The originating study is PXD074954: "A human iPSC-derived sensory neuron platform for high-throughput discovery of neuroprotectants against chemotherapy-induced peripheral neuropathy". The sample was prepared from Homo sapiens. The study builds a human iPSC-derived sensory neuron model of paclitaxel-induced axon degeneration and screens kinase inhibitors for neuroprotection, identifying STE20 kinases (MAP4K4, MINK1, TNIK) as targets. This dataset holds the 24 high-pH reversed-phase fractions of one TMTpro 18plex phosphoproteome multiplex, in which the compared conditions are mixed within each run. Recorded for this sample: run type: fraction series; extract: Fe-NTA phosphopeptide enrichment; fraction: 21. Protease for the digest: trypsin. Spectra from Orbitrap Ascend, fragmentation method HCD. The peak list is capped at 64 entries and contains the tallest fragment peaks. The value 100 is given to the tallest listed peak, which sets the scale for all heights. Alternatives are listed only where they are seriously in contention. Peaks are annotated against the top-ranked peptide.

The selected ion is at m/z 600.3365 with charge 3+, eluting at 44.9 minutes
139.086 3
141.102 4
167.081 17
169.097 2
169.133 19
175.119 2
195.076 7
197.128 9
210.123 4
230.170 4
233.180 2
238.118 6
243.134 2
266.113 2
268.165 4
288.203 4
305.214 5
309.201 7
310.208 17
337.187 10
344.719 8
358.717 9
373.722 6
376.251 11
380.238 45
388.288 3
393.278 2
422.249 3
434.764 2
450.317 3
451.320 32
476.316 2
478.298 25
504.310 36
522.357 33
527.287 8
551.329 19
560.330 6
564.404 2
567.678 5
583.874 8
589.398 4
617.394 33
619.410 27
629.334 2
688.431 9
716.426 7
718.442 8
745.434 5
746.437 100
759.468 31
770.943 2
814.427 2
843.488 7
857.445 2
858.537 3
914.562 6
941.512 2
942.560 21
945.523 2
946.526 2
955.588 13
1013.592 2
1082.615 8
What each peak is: 451.320 -> y1 +K[TMTpro] | 522.357 -> y2 +A | 619.410 -> y3 +P | 310.208 -> y3 2+ | 857.445 -> y5 +AS[Phospho] | 527.287 -> y7 2+ +PV | 376.251 -> b1 +[TMTpro]-A | 504.310 -> b2 +Q | 617.394 -> b3 +L | 746.437 -> b4 +E | 843.488 -> b5 +P | 942.560 -> b6 +V | 1013.592 -> b7 +A | 688.431 -> y4-H3PO4 | 344.719 -> y4-H3PO4 2+ | 759.468 -> y5-H3PO4 | 380.238 -> y5-H3PO4 2+ | 858.537 -> y6-H3PO4 | 955.588 -> y7-H3PO4 | 478.298 -> y7-H3PO4 2+ | 1082.615 -> b8-H3PO4 | 476.316 -> a2 | 589.398 -> a3 | 718.442 -> a4 | 914.562 -> a6 | 567.678 -> prec-H3PO4 3+ | 141.102 -> int PA-CO | 169.097 -> int PA | 169.133 -> int PV-CO | 197.128 -> int PV | 243.134 -> int LE | 268.165 -> int PVA | 305.214 -> intact tag
Potential peptides:
* [TMTpro]-AQLEPVAS[Phospho]PAK[TMTpro], 99%
Intensity explained: 78% | Protein match: Plectin (PLEC, Q15149) | Species: Homo sapiens | Neutral mass: 1797.988 Da | Residues whose order the peaks leave open: none